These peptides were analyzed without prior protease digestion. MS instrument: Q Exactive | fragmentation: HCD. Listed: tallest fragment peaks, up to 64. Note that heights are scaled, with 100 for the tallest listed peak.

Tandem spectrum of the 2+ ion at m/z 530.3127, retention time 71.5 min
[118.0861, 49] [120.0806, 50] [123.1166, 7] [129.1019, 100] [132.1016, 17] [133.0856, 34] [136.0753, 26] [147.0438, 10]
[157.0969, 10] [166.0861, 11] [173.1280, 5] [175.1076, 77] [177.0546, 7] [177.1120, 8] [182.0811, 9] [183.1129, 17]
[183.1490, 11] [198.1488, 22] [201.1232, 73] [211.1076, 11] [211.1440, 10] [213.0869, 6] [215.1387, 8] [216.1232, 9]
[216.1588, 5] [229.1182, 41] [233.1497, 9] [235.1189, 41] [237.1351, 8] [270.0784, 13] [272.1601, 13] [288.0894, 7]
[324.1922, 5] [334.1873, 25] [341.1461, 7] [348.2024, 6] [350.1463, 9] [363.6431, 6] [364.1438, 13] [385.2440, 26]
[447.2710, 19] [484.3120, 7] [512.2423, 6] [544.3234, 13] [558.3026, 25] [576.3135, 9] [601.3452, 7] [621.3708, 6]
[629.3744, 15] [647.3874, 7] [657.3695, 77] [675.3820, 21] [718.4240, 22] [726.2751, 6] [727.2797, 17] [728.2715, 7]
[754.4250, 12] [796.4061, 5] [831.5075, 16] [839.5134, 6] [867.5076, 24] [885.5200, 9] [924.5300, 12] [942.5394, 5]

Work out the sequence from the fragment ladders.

The neutral mass calculated from the precursor m/z 530.3127 and charge 2+ is 1058.611 Da.

y ions: C-terminus first, starting mass water plus a proton (19.018):
y1 118.0861: +99.0683 = V
y2 175.1076: +57.0215 = G
y4 385.2440: +210.1364 = a gap that may be L/I + P (this step gives no order)
y5 484.3120: +99.0680 = V
y6 621.3708: +137.0588 = H
y7 718.4240: +97.0532 = P
y8 831.5075: +113.0835 = L/I
MH+ minus the last y ion: 228.11 = a gap that may be D + L/I, or E + V, or M + P (this step gives no order)

b ions: N-terminus first, starting mass one proton (1.007):
b2 229.1182: +228.1109 = a gap that may be D + L/I, or E + V, or M + P (this step gives no order)
b 576.3135: +347.1953 = residues left unassigned
b 675.3820: +99.0685 = V
b 885.5200: +210.1380 = a gap that may be L/I + P (this step gives no order)
b 942.5394: +57.0194 = G
Whole peptide (MH+, less water) minus the last b ion: 99.07 = V

So far the sequence reads [gap 228.1109]LPHV[gap 210.1380]GV, with masses in place of the unread parts. Leu and Ile weigh the same, so both are written L.

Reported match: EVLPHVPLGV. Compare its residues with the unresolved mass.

The gap of 228.1109 is EV, calculated 228.111.
The gap of 210.1380 is PL, calculated 210.137.
The whole peptide comes to 1058.612 Da, against 1058.611 measured.

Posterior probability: 99%
Peak assignments: 118.0861 [y1]; 157.0969 [y2-18]; 175.1076 [y2]; 183.1490 [LP-28 internal]; 201.1232 [a2]; 211.1076 [b2-18]; 211.1440 [LP internal]; 229.1182 [b2]; 235.1189 [PH internal]; 237.1351 [HV internal]; 324.1922 [b3-18]; 334.1873 [PHV internal]; 348.2024 [LPH internal]; 385.2440 [y4]; 447.2710 [VLPH internal]; 484.3120 [y5]; 544.3234 [PHVPL internal]; 558.3026 [b5-18]; 576.3135 [b5]; 601.3452 [PHVPLG internal]; 621.3708 [y6]; 647.3874 [a6]; 657.3695 [b6-18]; 675.3820 [b6]; 718.4240 [y7]; 754.4250 [b7-18]; 831.5075 [y8]; 867.5076 [b8-18]; 885.5200 [b8]; 924.5300 [b9-18]; 942.5394 [b9]